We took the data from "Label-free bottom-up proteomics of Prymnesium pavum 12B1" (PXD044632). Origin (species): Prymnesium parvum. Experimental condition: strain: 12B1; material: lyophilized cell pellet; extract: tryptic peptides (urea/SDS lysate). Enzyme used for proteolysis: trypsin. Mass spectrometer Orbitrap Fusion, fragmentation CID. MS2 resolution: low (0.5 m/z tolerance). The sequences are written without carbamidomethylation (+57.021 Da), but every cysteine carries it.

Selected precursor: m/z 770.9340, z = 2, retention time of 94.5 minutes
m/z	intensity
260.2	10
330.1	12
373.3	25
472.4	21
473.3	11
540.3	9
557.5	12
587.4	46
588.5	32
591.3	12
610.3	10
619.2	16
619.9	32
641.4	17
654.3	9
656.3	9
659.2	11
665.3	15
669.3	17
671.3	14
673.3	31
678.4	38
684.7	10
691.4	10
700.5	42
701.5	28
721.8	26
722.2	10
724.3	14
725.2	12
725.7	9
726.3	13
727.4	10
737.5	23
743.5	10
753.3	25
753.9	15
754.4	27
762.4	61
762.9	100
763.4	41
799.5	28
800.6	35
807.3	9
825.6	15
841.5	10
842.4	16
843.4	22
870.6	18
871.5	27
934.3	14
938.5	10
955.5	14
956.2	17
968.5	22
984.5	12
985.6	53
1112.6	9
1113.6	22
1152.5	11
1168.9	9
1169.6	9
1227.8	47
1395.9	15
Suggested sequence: VSQNQNAVIDVLLK - almost certain
Elemental formula: C67H117N19O22
Cleavages seen: 10 of 13
Protein match: V-type proton ATPase subunit G (AB1Y20_000924, A0AB34K674)
Taxon: Prymnesium parvum
Observed mass: 1539.853 Da
Order not shown by the fragments: V1-S2, Q3-N4, L13-K14
What each peak is: 260.2 = y2, 373.3 = y3, 472.4 = y4, 540.3 = b5-NH3, 587.4 = y5, 654.3 = b6-NH3, 671.3 = b6, 678.4 = y12 2+, 700.5 = y6, 724.3 = b7-H2O, 762.4 = p-H2O 2+, 762.9 = p-NH3 2+, 799.5 = y7, 841.5 = b8, 870.6 = y8, 984.5 = y9, 1112.6 = y10